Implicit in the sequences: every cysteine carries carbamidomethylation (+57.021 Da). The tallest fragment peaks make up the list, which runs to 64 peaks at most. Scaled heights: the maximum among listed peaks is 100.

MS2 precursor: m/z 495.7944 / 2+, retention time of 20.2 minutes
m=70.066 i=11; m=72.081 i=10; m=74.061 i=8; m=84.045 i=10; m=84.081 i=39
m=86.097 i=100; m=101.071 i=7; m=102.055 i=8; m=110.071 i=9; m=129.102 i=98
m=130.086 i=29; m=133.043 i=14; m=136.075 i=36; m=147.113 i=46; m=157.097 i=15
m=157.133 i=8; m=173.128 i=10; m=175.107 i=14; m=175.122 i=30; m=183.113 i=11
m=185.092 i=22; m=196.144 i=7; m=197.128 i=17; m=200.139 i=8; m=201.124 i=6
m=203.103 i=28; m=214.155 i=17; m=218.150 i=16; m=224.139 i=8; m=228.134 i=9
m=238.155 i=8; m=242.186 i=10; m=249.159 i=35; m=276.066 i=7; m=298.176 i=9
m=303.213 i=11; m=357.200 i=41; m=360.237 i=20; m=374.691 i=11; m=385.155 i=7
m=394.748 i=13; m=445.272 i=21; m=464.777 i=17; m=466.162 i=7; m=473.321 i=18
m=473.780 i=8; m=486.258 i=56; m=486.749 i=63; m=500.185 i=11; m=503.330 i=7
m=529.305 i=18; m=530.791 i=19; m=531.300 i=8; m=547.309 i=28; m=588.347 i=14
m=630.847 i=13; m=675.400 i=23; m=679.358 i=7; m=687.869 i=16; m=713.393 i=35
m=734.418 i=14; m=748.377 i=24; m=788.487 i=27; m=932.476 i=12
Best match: TTLKSELAK
Probability: 0.99
Theoretical neutral mass: 989.5757 Da | Error: -1.5 ppm | Matched intensity: 43% | Backbone bonds with an ion: 6 of 8
Peak annotations:
147.113	y1
218.150	y2
547.309	y5
675.400	y6
788.487	y7
394.748	y7(2+)
445.272	y8(2+)
203.103	b2
129.102	y1-H2O
130.086	y1-NH3
200.139	y2-H2O
201.124	y2-NH3
185.092	b2-H2O
298.176	b3-H2O
74.061	a1
175.107	a2
84.045	immonium E-H2O
84.081	immonium K-NH3
86.097	immonium L/I
102.055	immonium E
Further peaks fit a co-eluting peptide: QLCDIGKR, 2+, precursor 495.26. Ions: y2 303.213, y3 360.237, y4 473.321, y5 588.347, y6 748.377

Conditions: The proteins had been digested by trypsin.